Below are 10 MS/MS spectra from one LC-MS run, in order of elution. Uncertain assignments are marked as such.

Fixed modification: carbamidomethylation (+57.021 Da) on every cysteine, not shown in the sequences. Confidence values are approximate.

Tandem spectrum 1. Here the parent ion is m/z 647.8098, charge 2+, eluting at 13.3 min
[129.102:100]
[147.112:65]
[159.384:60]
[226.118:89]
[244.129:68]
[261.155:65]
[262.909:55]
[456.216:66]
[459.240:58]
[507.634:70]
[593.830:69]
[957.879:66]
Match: KDSEQNMSINK with an M+1 precursor, moderate, 80%
Fragment assignments:
129.102: y1-H2O
226.118: b2-H2O
244.129: b2
261.155: y2
147.112: y1

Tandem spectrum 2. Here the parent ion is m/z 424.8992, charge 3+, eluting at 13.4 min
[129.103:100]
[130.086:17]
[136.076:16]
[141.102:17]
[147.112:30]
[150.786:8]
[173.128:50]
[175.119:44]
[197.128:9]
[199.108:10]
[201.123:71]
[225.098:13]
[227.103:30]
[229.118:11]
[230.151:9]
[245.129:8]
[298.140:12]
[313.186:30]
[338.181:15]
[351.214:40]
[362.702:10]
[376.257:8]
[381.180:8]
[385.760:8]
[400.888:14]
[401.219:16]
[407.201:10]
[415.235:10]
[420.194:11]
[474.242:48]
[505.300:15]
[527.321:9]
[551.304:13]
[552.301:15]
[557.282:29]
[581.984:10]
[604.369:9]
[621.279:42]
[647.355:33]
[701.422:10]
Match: APEATTPVETKK with an M+1 precursor, very high, 99%
Formula: C55H94N14O20
Taxon: Dictyostelium discoideum
Fragment assignments:
129.103: y1-H2O
351.214: y6++
147.112: y1
130.086: y1-NH3
141.102: a2
401.219: y11+++ isotope
552.301: y10++
505.300: y4
400.888: y11+++
298.140: b3
701.422: y6
604.369: y5
376.257: y3

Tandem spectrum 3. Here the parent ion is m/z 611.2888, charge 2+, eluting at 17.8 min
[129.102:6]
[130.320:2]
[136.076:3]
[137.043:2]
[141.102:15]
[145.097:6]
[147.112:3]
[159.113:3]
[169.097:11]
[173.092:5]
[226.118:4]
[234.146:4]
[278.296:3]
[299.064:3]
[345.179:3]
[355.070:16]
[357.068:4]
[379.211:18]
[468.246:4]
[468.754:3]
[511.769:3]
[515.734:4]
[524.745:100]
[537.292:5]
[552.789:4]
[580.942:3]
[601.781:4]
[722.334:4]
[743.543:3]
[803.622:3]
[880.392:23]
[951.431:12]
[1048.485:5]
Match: TAPAGTNNDGFR with an M+1 precursor, high, 90%
Formula: C50H77N17O19
Taxon: Dictyostelium discoideum
Fragment assignments:
524.745: y10++
880.392: y8
379.211: y3
141.102: internal-AP-CO
951.431: y9
169.097: internal-AP
145.097: a2
1048.485: y10
173.092: b2
601.781: precursor-H2O++
226.118: internal-PAG
515.734: y10-H2O++
722.334: y6

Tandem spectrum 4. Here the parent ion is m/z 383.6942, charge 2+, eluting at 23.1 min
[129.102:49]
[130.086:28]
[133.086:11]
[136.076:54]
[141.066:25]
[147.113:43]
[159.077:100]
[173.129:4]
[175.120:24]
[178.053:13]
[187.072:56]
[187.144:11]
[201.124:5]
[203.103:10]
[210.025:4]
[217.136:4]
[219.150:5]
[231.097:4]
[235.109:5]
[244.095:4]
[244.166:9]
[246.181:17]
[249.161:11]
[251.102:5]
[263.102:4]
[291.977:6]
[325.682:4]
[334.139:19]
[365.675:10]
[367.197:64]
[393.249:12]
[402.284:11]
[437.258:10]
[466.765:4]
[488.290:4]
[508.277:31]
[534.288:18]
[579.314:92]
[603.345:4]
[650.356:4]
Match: DAADFVK with an M+1 precursor, very high, 99%
Formula: C34H52N8O12
Taxon: Dictyostelium discoideum
Fragment assignments:
159.077: a2
579.314: y5
187.072: b2
129.102: y1-H2O
147.113: y1
508.277: y4
130.086: y1-NH3
334.139: internal-ADF
246.181: y2
393.249: y3
235.109: internal-DF-CO
263.102: internal-DF
325.682: y6++
650.356: y6

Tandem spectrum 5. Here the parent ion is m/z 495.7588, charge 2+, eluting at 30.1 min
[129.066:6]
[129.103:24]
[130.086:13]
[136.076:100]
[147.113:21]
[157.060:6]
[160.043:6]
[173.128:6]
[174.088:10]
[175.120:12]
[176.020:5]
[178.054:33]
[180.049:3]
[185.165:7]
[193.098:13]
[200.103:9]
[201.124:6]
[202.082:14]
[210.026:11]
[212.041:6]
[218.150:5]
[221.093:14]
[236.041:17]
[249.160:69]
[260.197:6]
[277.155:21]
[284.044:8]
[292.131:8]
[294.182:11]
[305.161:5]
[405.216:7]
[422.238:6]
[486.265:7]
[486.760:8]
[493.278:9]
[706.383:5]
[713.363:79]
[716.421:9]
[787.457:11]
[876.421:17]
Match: LYGYAQFK with an M+1 precursor, very high, 99%
Formula: C49H68N10O12
Taxon: Dictyostelium discoideum
Fragment assignments:
136.076: Imm-Y
713.363: y6
249.160: a2
129.103: y1-H2O
147.113: y1
277.155: b2
876.421: y7
221.093: internal-YG
193.098: internal-YG-CO
130.086: y1-NH3
294.182: y2
200.103: internal-AQ
493.278: y4
292.131: internal-GYA
405.216: y3-NH3
422.238: y3

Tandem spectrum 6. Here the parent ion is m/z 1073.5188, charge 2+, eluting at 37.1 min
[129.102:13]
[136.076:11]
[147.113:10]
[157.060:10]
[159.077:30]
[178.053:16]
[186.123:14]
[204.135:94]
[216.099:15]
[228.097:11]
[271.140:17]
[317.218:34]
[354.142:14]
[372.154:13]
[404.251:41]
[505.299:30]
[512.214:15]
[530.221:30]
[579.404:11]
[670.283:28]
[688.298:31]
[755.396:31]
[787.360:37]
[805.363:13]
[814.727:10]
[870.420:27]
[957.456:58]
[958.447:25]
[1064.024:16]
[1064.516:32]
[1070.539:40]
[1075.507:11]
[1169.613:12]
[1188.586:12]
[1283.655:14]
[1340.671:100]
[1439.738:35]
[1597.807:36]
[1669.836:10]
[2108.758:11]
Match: TGGSSSAGTVGNVISDSYTSIGK with an M+1 precursor, very high, 99%
Formula: C88H145N25O37
Taxon: Dictyostelium discoideum
Fragment assignments:
1340.671: y13
204.135: y2
957.456: y9
404.251: y4
1070.539: y10
787.360: b10-H2O
1597.807: y16
1439.738: y14
317.218: y3
1064.516: precursor-NH3++
755.396: y7
505.299: y5
530.221: b7-H2O
159.077: b2
870.420: y8
271.140: internal-VGN
1064.024: precursor-H2O++
216.099: b3
1283.655: y12
186.123: y2-H2O
805.363: b10
129.102: y1-H2O
372.154: b5-H2O
1188.586: b14
1169.613: y11
136.076: Imm-Y
1075.507: b13
147.113: y1

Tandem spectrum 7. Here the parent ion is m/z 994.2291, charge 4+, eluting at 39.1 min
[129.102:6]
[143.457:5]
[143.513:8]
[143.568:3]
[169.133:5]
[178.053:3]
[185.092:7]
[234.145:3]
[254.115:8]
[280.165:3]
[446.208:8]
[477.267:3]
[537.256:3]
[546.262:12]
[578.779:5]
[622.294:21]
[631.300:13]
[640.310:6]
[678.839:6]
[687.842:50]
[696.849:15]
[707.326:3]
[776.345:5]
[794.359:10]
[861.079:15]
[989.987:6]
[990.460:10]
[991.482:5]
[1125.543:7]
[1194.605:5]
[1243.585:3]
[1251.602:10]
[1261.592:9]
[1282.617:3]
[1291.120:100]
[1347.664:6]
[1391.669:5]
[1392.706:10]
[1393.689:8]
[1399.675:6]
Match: SSTDKSTSPVTTSIPSFTSSSTSTSLFGPTTTTTDKDSK with an M+1 precursor, high, 90%
Formula: C166H270N42O70
Taxon: Dictyostelium discoideum
Fragment assignments:
1291.120: y25++
687.842: b14-H2O++
861.079: y25+++
696.849: b14++
631.300: b13-H2O++
546.262: b11++
794.359: b8
990.460: b10
1392.706: b14
1251.602: y12
1261.592: b13-H2O
446.208: b9++
1125.543: y22++
185.092: internal-SP
1347.664: y26++
129.102: y1-H2O
640.310: b13++
991.482: b20-NH3++
776.345: b8-H2O
1194.605: y11
234.145: y2
1282.617: y25-NH3++
707.326: b7
537.256: b11-H2O++
477.267: y4

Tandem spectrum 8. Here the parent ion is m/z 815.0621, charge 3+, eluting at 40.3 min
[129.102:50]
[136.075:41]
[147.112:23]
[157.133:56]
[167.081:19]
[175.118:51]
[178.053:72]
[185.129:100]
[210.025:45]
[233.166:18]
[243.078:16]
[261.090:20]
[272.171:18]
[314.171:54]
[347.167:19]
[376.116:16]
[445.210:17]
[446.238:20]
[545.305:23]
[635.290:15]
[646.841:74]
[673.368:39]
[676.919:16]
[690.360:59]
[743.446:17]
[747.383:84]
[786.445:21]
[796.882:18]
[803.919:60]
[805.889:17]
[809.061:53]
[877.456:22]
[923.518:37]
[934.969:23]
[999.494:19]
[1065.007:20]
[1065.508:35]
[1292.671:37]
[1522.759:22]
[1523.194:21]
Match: LAEMEDFINSPNSAHIQVVGDR with an M+1 precursor, very high, 99%
Formula: C104H164N30O36S
Taxon: Dictyostelium discoideum
Fragment assignments:
185.129: b2
747.383: y14++
646.841: y12++
803.919: y15++
690.360: y13++
157.133: a2
314.171: b3
809.061: precursor-NH3+++
175.118: y1
673.368: y6
923.518: y8
1292.671: y12
1065.508: y19++ isotope
934.969: y17++
545.305: y5
877.456: y16++
786.445: y7
446.238: y4
1065.007: y19++
261.090: internal-EM
347.167: y3
999.494: y18++
445.210: b4
243.078: internal-EM-H2O
376.116: internal-MED

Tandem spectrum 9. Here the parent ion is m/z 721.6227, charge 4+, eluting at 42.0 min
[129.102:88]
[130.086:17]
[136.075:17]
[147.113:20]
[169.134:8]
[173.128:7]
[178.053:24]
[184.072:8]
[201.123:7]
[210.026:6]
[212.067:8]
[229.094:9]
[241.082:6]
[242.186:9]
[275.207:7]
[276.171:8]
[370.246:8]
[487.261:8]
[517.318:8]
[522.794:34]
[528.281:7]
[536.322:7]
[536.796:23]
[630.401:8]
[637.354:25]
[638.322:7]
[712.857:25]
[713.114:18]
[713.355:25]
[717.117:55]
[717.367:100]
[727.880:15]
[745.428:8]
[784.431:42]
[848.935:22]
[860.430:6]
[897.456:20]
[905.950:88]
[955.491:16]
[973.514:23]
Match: LKQFLDNNVNNQEEADLIFTNFKK with an M+1 precursor, very high, 99%
Formula: C129H200N34O41
Taxon: Dictyostelium discoideum
Fragment assignments:
717.367: precursor-NH3++++ isotope
129.102: y1-H2O
905.950: y15++
717.117: precursor-NH3++++
784.431: y6
713.355: y18+++
536.796: b9++
973.514: b8
848.935: y14++
147.113: y1
897.456: y15-NH3++
130.086: y1-NH3
955.491: y16++
727.880: y12++
242.186: b2
229.094: internal-NN
745.428: b6
517.318: b4
487.261: b8++
276.171: internal-FK
630.401: b5
370.246: b3
275.207: y2
536.322: y4
528.281: y13+++

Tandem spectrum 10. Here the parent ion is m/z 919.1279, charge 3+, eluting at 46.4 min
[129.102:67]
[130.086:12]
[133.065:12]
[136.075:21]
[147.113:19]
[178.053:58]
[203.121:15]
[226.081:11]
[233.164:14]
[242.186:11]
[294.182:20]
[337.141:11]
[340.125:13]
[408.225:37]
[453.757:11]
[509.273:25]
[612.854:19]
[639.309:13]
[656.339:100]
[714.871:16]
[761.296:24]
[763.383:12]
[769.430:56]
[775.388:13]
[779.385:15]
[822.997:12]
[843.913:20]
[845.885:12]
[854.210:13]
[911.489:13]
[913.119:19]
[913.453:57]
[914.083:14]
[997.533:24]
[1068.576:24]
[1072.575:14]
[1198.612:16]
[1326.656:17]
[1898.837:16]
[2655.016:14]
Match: LKQFLDNNVNNQEEADLIFTNFK with an M+1 precursor, very high, 99%
Formula: C123H188N32O40
Taxon: Dictyostelium discoideum
Fragment assignments:
656.339: y5
129.102: y1-H2O
913.453: precursor-NH3+++ isotope
769.430: y6
408.225: y3
509.273: y4
1068.576: y9
997.533: y8
843.913: b14++
294.182: y2
147.113: y1
913.119: precursor-NH3+++
1326.656: y11
714.871: b12++
779.385: b13++
1072.575: b9
639.309: y5-NH3
130.086: y1-NH3
242.186: b2

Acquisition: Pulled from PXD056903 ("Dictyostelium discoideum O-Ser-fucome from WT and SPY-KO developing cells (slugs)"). The analysed material came from Dictyostelium discoideum. Anti-FOS antibody bead immunoprecipitation from CHAPS lysate, elution with methylfucoside in urea, reduction, alkylation, LysC/trypsin digestion, C18 cleanup; nanoLC 75 min gradient, Q Exactive Plus, stepped HCD, top 20. The sample: strain: AX3; genotype: wild type; treatment: immunoprecipitation with anti-O-Ser-fucose antibody; extract: anti-FOS immunoprecipitate. Digested with trypsin. Instrument: Q Exactive Plus, HCD.